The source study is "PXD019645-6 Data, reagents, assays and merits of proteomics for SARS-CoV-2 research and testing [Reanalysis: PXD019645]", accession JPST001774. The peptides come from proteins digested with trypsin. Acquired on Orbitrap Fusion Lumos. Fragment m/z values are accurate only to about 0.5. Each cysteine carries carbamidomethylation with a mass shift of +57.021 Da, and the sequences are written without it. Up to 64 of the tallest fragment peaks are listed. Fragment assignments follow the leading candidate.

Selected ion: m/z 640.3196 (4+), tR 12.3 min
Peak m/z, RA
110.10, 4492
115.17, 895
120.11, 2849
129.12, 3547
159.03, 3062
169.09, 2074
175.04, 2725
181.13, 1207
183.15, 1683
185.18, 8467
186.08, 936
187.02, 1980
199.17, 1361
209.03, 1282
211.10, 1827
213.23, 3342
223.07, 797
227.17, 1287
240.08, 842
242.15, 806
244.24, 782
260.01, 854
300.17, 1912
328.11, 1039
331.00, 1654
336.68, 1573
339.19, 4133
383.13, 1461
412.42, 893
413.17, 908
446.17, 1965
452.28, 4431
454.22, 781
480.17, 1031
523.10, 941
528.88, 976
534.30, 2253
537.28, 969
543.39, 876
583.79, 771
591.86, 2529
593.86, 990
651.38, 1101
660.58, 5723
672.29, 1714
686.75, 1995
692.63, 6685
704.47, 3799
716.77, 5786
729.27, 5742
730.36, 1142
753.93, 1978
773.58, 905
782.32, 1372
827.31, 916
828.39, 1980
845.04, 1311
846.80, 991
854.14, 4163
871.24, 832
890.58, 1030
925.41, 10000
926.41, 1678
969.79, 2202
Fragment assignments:
immonium H 110.10
immonium F 120.11
a2 159.03
b2-H2O 169.09
y1 175.04
b2 187.02
b3 300.17
b4 413.17
y8++ 534.30
y4 537.28
y9++ 591.86
y5 651.38
y10++ 660.58
y17+++ 692.63
y11++ 716.77
y19+++ 753.93
y12++ 773.58
y13++ 846.80
y14++ 890.58
y16++ 969.79
Ranked matches:
* DALLAHGTSFLLHDRLFNCSDR [confident]
PTMs: only the fixed ones
Elemental formula: C111H172N34O34S
Calculated mass: 2557.2496 Da
Precursor mass error: -0.1 ppm
Explained intensity: 37%
Neutral mass: 2557.249 Da